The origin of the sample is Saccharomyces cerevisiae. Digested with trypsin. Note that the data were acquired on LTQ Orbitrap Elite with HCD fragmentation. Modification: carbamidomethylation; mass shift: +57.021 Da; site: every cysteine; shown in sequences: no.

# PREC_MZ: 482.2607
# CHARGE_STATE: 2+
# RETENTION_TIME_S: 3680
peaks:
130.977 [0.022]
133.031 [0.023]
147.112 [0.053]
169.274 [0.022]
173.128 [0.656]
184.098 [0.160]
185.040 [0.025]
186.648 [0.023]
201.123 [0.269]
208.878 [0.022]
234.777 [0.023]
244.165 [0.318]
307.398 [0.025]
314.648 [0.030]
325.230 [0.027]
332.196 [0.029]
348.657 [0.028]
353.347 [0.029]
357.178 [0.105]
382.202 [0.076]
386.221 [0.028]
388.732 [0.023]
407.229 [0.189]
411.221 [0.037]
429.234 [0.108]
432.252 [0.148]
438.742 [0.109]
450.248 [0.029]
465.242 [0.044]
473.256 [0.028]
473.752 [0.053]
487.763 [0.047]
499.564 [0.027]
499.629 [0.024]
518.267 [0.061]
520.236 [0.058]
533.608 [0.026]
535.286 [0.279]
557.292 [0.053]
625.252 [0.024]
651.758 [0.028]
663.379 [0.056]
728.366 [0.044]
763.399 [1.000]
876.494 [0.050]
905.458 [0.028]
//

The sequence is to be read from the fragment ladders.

Precursor (2+) at m/z 482.2607: neutral mass 962.507 Da.

Reading from the C-terminal end, the y series starts at water plus a proton (19.018):
y1 147.112: +128.094 = K
y2 244.165: +97.053 = P
y3 407.229: +163.064 = Y
y4 535.286: +128.057 = Q
y 763.399: +228.113 = a gap that fits D + L/I, or E + V, or M + P (order open)
End of the y ladder to MH+: 200.12 = a gap that fits L/I + S, or T + V (order open)

Stepping through the b ions from the N-terminus, beginning from a proton (1.007):
b2 201.123: +200.116 = a gap that fits L/I + S, or T + V (order open)
b 429.234: +228.111 = a gap that fits D + L/I, or E + V, or M + P (order open)
b 557.292: +128.058 = Q
Gap from the last b ion to MH+ - H2O: 388.21 = residues left unassigned

These singly charged ions give only part of the sequence: <gap 200.116><gap 228.111>QYPK.

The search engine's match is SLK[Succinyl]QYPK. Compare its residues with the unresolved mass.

200.116 = SL (calculated 200.116)
228.111 = K[Succinyl] (calculated 228.111)
Peptide mass: 962.507 Da (calculated).

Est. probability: 99%
Matched peaks:
* 763.399 = y5
* 173.128 = a2
* 244.165 = y2
* 535.286 = y4
* 201.123 = b2
* 407.229 = y3
* 438.742 = y6 2+
* 429.234 = b3
* 357.178 = int. K[Succinyl]Q
* 382.202 = y5 2+
* 520.236 = int. K[Succinyl]QY
* 147.112 = y1
* 557.292 = b4
* 473.752 = precursor-NH3 2+
* 411.221 = b3-H2O
* 473.256 = precursor-H2O 2+